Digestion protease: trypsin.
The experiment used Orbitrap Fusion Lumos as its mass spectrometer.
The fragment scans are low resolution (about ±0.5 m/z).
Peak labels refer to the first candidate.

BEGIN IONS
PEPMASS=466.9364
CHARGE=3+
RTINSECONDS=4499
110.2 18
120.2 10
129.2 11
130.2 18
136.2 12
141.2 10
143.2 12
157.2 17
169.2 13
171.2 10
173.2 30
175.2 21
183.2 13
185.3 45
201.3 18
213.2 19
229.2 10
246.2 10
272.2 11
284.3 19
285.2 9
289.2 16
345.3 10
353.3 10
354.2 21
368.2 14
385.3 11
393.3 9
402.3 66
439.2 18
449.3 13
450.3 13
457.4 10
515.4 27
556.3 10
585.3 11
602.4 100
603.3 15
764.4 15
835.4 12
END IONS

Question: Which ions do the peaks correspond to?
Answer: 175.2 -> y1 +R, 289.2 -> y2 +N, 402.3 -> y3 +L, 515.4 -> y4 +L, 602.4 -> y5 +S, 213.2 -> b2 +LV, 284.3 -> b3 +A, 272.2 -> y2-NH3, 385.3 -> y3-NH3, 185.3 -> a2, 603.3 -> y5 13C

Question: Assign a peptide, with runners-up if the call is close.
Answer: {"LVALEDGVSLLNR": "99%"}

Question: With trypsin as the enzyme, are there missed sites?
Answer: None were missed.

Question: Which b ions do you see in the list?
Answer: b2 and b3.

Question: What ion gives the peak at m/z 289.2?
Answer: Ion: y2. m/z: 289.2. Corresponds to the last 2 residues (NR), charge 1+.